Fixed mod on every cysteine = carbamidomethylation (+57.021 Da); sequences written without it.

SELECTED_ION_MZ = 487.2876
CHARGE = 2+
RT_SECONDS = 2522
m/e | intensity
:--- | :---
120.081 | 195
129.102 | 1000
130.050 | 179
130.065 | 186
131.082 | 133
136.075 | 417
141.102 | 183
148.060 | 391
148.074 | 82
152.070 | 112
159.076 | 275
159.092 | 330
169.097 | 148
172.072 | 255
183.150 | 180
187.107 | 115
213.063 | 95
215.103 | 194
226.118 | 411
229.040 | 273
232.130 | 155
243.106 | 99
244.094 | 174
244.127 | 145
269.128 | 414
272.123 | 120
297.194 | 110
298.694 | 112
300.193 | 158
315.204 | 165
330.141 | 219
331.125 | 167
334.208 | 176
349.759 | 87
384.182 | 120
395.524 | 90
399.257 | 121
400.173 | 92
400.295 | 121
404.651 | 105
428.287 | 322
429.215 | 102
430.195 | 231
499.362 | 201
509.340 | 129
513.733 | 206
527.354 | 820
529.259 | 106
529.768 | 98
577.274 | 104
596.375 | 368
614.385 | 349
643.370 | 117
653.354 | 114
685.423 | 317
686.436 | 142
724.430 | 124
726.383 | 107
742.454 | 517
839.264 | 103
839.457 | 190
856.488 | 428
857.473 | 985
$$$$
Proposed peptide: KSVLVSAGNV (prob. 99%)
Elemental formula: C42H76N12O14 | Theoretical neutral mass: 972.5604 Da | Precursor error: +0.3 ppm | Intensity explained: 40% | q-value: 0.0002 | Protein: Cytoplasmic dynein 1 heavy chain 1 (DYNC1H1, Q14204) | Observed mass: 972.561 Da | Residues the ladder does not order: K1-V3
Labelled peaks: 215.103 [y2-17]; 232.130 [y2]; 272.123 [y3-17]; 297.194 [b3-18]; 298.694 [b6-18^2+]; 300.193 [int(SVL)]; 315.204 [b3]; 330.141 [int(SAGN)]; 334.208 [b7-18^2+]; 400.295 [a4]; 428.287 [b4]; 429.215 [y5-18]; 430.195 [y5-17]; 499.362 [a5]; 509.340 [b5-18]; 527.354 [b5]; 529.259 [y6-17]; 596.375 [b6-18]; 614.385 [b6]; 685.423 [b7]; 724.430 [b8-18]; 742.454 [b8]; 839.457 [b9-17]; 856.488 [b9]

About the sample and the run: Source organism: Homo sapiens. Sample details: material: frontal cortex; clinical group: Alzheimer's disease. Peptides were produced with Lys-N as the protease. The instrument was Orbitrap Eclipse, and the fragmentation method was HCD.